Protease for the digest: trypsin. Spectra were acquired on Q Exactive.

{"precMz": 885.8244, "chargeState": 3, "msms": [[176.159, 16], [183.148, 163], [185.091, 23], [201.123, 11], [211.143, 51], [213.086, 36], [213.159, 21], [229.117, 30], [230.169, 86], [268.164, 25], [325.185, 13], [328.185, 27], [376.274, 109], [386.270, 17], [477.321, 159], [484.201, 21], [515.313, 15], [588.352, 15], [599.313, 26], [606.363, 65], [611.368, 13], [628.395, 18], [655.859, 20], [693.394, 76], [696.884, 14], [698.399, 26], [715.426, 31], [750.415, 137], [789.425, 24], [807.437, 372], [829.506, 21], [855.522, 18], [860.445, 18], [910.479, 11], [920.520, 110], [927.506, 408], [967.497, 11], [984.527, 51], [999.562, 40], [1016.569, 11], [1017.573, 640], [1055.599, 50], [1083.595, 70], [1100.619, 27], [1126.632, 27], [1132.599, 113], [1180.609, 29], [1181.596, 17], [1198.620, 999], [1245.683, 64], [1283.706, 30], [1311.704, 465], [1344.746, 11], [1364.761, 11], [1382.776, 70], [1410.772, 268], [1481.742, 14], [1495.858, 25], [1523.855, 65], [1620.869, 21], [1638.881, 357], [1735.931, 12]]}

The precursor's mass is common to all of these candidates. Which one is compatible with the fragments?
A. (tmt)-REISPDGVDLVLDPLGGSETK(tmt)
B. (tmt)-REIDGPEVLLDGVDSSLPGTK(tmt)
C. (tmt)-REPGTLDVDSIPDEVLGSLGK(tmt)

A; (tmt)-REISPDGVDLVLDPLGGSETK(tmt).

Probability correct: 99%
Ions assigned:
m/z 376.274: y1 +K(tmt)
m/z 477.321: y2 +T
m/z 606.363: y3 +E
m/z 693.394: y4 +S
m/z 750.415: y5 +G
m/z 807.437: y6 +G
m/z 920.520: y7 +L
m/z 1017.573: y8 +P
m/z 1132.599: y9 +D
m/z 1245.683: y10 +L
m/z 1344.746: y11 +V
m/z 386.270: b1 +(tmt)-R
m/z 515.313: b2 +E
m/z 628.395: b3 +I
m/z 715.426: b4 +S
m/z 927.506: b6 +PD
m/z 984.527: b7 +G
m/z 1083.595: b8 +V
m/z 1198.620: b9 +D
m/z 1311.704: b10 +L
m/z 1410.772: b11 +V
m/z 1523.855: b12 +L
m/z 1638.881: b13 +D
m/z 1735.931: b14 +P
m/z 588.352: y3-H2O
m/z 789.425: y6-H2O
m/z 999.562: y8-H2O
m/z 611.368: b3-NH3
m/z 698.399: b4-NH3
m/z 910.479: b6-NH3
m/z 967.497: b7-NH3
m/z 1180.609: b9-H2O
m/z 1181.596: b9-NH3
m/z 696.884: b11-H2O²⁺
m/z 1620.869: b13-H2O
m/z 1055.599: a8
m/z 1283.706: a10
m/z 1382.776: a11
m/z 1495.858: a12
m/z 183.148: int. PL-CO
m/z 185.091: int. SP
m/z 201.123: int. IS
m/z 211.143: int. PL
m/z 213.086: int. PD
m/z 213.159: int. LV
m/z 229.117: int. DL
m/z 268.164: int. PLG
m/z 325.185: int. PLGG
m/z 328.185: int. VDL
m/z 484.201: int. PDGVD
m/z 230.169: tag ion